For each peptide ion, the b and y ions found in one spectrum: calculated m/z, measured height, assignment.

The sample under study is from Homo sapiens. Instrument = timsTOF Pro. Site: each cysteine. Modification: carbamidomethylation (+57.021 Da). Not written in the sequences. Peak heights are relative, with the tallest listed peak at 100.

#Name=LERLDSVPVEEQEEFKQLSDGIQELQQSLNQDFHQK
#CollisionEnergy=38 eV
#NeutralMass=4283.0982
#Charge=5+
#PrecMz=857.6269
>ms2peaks
558.775=5 <y9 2+>
559.299=48 <y4>
569.809=62 <b10 2+>
622.805=34 <y10 2+>
674.326=33 <y5>
686.834=59 <y11 2+>
714.378=33 <b6>
802.384=40 <y6>
807.897=29 <y13 2+>
813.446=100 <b7>
871.926=32 <y14 2+>
916.427=33 <y7>
928.469=23 <y15 2+>
956.979=31 <y16 2+>
1009.568=29 <b9>
1014.493=4 <y17 2+>
1029.511=37 <y8>
1058.009=32 <y18 2+>
1114.551=43 <y19 2+>
1116.543=21 <y9>
1138.610=25 <b10>
1186.584=23 <b20 2+>
1244.602=26 <y10>
1316.162=20 <y22 2+>
1372.660=20 <y11>
1395.711=33 <b12>

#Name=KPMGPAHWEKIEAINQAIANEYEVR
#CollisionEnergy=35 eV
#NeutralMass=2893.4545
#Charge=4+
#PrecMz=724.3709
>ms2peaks
175.119=7 <y1>
566.293=59 <y4>
582.307=92 <b6>
638.337=18 <b11 2+>
695.336=36 <y5>
719.366=78 <b7>
738.377=100 <b13 2+>
794.919=42 <b14 2+>
809.379=48 <y6>
851.940=68 <b15 2+>
880.416=58 <y7>
915.970=16 <b16 2+>
951.488=81 <b17 2+>
993.500=58 <y8>
995.516=67 <y17 2+>
1043.549=82 <b19 2+>
1064.537=78 <y9>

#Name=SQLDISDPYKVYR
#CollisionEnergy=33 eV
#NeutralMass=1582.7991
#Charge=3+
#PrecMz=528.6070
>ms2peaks
175.119=5 <y1>
216.098=61 <b2>
413.235=100 <y6 2+>
437.251=44 <y3>
444.209=46 <b4>
514.264=62 <y8 2+>
565.346=64 <y4>
570.806=47 <y9 2+>
628.320=48 <y10 2+>
684.862=5 <y11 2+>
728.409=37 <y5>
825.462=52 <y6>
940.489=14 <y7>
1027.521=15 <y8>

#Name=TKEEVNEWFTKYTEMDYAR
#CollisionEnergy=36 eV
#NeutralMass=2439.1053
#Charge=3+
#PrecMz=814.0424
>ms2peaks
359.193=100 <b3>
409.219=65 <y3>
655.287=47 <y5>
712.829=63 <y11 2+>
784.329=40 <y6>
828.899=76 <b13 2+>
830.389=43 <b7>
1016.454=43 <b16 2+>
1016.468=70 <b8>
1041.467=19 <y16 2+>
1097.985=58 <b17 2+>
1105.989=39 <y17 2+>
1277.583=29 <y10>
1424.651=28 <y11>

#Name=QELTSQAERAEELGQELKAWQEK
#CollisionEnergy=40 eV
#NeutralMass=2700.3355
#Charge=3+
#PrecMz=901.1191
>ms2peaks
371.193=45 <b3>
590.293=35 <y4>
608.820=100 <y10 2+>
661.330=50 <y5>
900.424=51 <b16 2+>
902.509=57 <y7>
907.973=61 <y15 2+>
1008.013=53 <y17 2+>
1031.552=52 <y8>
1149.572=43 <b20 2+>
1166.082=43 <y20 2+>
1329.716=29 <y11>